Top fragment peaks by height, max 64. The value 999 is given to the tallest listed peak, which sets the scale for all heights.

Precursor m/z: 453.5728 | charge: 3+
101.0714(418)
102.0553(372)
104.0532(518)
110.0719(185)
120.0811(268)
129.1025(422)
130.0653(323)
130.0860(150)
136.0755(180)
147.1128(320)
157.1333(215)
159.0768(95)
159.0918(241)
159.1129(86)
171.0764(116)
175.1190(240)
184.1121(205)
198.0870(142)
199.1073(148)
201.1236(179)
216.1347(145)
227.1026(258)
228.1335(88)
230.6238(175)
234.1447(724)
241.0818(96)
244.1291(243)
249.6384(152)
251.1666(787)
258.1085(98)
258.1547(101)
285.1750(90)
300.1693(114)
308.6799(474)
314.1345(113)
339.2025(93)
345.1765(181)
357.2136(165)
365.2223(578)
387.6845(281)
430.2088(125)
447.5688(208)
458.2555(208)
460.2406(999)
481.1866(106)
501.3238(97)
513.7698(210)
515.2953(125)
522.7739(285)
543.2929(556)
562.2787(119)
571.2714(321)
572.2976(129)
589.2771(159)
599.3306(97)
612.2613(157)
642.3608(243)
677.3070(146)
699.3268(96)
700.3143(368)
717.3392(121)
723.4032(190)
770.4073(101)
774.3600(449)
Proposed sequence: KDIWVQEPESK
Probability: 99%
Mods: none | Formula: C61H95N15O20 | Calculated mass: 1357.6878 Da | Error: +6.5 ppm | Bonds covered: 8 of 10 | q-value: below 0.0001 | Protein match: Amine oxidase [flavin-containing] A (Maoa, Q64133) | Location: 469-479 | Protein's organism: Mus musculus | Precursor neutral mass: 1357.697 Da
Ions assigned: 147.1128 y1 | 234.1447 y2 | 460.2406 y4 | 230.6238 y4^2 | 589.2771 y5 | 717.3392 y6 | 244.1291 b2 | 357.2136 b3 | 543.2929 b4 | 642.3608 b5 | 129.1025 y1-H2O | 130.0860 y1-NH3 | 345.1765 y3-H2O | 571.2714 y5-H2O | 699.3268 y6-H2O | 700.3143 y6-NH3 | 227.1026 b2-NH3 | 339.2025 b3-H2O | 216.1347 a2 | 515.2953 a4 | 447.5688 precursor-H2O^3 | 314.1345 internal-PES | 101.0714 Imm-Q | 102.0553 Imm-E | 159.0918 Imm-W

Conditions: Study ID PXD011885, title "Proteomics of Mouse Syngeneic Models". The analysed material came from Mus musculus. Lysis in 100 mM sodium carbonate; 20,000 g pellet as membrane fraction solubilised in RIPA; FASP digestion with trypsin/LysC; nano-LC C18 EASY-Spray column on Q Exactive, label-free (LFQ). Recorded for this sample: strain: LLCsr; tumor type: lung cancer; extract: membrane-enriched fraction. Cleaved with trypsin. Instrument: Q Exactive (fragmentation by HCD).